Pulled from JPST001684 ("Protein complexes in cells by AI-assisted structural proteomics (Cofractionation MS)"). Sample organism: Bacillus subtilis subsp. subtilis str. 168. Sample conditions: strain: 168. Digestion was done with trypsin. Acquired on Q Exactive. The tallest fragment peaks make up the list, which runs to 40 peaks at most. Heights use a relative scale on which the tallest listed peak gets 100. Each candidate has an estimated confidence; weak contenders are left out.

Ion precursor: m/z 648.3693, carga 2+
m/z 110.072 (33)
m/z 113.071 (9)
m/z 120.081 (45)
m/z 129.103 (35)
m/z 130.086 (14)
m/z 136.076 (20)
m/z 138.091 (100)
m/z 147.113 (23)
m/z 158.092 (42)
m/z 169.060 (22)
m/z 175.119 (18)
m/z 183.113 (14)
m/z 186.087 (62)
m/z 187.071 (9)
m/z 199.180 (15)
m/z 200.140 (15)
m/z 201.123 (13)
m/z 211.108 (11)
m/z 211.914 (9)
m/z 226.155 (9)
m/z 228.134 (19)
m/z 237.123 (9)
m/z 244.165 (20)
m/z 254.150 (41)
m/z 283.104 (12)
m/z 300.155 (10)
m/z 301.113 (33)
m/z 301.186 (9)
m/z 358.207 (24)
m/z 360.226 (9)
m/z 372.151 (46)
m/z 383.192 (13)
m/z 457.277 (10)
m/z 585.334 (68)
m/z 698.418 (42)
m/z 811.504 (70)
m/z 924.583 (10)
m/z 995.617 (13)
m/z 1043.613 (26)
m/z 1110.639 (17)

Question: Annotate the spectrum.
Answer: y1-H2O+ 129.103, y1-NH3+ 130.086, y1+ 147.113, a2+ 158.092, b2-NH3+ 169.060, b2+ 186.087, internal-AD 187.071, y2-H2O+ 226.155, internal-GAV 228.134, y2+ 244.165, b3-H2O+ 283.104, internal-DAI 300.155, b3+ 301.113, y3+ 301.186, y4+ 358.207, b4+ 372.151, y5+ 457.277, y7+ 585.334, y8+ 698.418, y9+ 811.504, y10+ 924.583, y11+ 995.617

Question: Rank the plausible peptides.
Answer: NADAILLGAVGGPK
Match confidence: 0.99
Next best: none close